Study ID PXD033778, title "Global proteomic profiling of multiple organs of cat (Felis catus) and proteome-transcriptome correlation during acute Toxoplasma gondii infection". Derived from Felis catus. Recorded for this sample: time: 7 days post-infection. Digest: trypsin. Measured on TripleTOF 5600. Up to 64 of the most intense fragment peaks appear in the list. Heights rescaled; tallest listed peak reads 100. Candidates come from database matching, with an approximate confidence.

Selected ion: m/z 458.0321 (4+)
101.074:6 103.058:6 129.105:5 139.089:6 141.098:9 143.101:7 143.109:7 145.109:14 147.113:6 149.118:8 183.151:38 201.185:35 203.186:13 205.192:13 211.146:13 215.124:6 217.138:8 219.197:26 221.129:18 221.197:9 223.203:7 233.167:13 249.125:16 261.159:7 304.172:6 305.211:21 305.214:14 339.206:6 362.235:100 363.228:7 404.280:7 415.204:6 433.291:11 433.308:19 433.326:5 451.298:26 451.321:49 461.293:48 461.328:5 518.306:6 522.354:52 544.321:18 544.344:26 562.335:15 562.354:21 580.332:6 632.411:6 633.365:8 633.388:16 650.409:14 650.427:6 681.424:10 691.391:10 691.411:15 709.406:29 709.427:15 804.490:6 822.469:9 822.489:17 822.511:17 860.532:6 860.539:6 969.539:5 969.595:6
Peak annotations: y1 at 451.321; y2 at 522.354; y3 at 650.409; y5 at 860.539; b1 at 362.235; b3 at 562.354; b4 at 709.427; b5 at 822.511; y3-NH3 at 633.388; b3-H2O at 544.344; b4-H2O at 691.411; b5-H2O at 804.490; a2 at 433.308; a4 at 681.424; int. PIQ at 339.206; tag ion at 305.214
Peptide candidates:
* [iTRAQ8plex]-GVTFLFPIQAK[iTRAQ8plex] [very high]
Modified residues: an iTRAQ 8-plex tag on the N-terminus and an iTRAQ 8-plex tag on K11 | Formula: C74[13C]14H141N19[15N]2O20 | Bond coverage: 8 of 10 | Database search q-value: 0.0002 | Observed mass: 1828.099 Da